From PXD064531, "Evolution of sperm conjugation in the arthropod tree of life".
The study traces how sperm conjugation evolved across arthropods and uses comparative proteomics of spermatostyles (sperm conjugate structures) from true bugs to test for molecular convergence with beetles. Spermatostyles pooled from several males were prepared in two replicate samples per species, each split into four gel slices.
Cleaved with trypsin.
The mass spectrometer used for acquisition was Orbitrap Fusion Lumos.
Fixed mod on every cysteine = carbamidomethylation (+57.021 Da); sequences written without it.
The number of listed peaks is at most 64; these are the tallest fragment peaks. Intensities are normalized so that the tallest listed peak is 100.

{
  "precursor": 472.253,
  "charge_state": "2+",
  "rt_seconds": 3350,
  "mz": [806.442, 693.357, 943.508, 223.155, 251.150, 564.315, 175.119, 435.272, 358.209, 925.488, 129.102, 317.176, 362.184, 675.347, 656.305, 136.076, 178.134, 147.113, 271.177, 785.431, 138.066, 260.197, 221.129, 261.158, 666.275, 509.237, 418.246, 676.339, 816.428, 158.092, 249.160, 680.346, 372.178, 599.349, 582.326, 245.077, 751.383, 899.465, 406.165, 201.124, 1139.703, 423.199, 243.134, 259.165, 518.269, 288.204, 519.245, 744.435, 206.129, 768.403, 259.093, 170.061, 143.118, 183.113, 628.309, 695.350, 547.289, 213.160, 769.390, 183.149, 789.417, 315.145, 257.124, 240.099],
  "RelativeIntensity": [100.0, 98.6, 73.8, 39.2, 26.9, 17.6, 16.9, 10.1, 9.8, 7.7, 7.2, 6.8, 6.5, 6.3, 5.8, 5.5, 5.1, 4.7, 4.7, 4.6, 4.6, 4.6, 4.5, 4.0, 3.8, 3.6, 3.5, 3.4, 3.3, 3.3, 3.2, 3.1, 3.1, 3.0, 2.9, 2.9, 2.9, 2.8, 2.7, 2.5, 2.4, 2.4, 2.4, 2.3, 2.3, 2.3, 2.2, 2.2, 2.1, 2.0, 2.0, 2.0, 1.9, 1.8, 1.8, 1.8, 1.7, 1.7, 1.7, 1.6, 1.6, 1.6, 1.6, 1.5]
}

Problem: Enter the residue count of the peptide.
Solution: Residues: 7.

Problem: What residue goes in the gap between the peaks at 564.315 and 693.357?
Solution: A gap of 129.042 fits glutamate (E), residue mass 129.043.

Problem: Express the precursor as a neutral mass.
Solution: 942.491 Da = 2 × (m/z − 1.00728).

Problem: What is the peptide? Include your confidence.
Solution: HLEEFLR (prob. 0.99)

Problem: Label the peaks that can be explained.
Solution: [(806.44, "y6"), (693.36, "y5"), (223.16, "a2"), (251.15, "b2"), (564.32, "y4"), (175.12, "y1"), (435.27, "y3"), (362.18, "b3-H2O"), (675.35, "y5-H2O"), (656.31, "b5"), (271.18, "y2-NH3"), (509.24, "b4"), (418.25, "y3-NH3"), (158.09, "y1-NH3"), (372.18, "int LEE"), (751.38, "b6-H2O"), (243.13, "int LE"), (288.20, "y2"), (519.25, "int LEEF"), (259.09, "int EE"), (628.31, "a5"), (547.29, "y4-NH3"), (769.39, "b6"), (789.42, "y6-NH3")]

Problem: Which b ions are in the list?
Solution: b2, b4, b5 and b6.